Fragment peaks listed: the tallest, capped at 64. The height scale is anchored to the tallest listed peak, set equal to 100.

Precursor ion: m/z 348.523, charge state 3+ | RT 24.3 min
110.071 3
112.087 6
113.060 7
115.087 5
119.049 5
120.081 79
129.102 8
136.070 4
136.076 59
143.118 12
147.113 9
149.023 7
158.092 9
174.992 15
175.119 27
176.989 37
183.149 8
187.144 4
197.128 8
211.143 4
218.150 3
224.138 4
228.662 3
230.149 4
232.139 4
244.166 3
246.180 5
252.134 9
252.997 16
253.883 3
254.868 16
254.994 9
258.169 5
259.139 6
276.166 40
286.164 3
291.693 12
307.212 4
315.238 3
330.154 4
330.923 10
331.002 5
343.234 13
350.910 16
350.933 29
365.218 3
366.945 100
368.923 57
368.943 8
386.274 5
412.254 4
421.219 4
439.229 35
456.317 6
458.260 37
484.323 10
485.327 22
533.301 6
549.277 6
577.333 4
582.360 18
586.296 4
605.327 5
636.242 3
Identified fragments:
175.119  y1
276.166  y2
439.229  y3
586.296  y4
230.149  b2
343.234  b3
458.260  b4
605.327  b5
158.092  y1-17
259.139  y2-17
421.219  y3-18
315.238  a3
577.333  a5
112.087  Imm-R-17
120.081  Imm-F
136.076  Imm-Y
Candidates:
1. K[Methyl]SLDFYTR 90%
Chemical formula: C48H74N12O14
Theoretical neutral mass: 1042.5447 Da
Matched intensity: 38%
Bond coverage: 6 of 7
Species: Homo sapiens
Observed mass: 1042.547 Da

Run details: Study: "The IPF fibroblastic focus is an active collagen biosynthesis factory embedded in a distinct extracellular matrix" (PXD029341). The sample material stems from Homo sapiens. Sample conditions: material: lung tissue, laser capture microdissected; clinical group: non-fibrotic control. Peptides were generated by digestion with trypsin. Mass spectrometer: Q Exactive HF. Fragmentation method: HCD.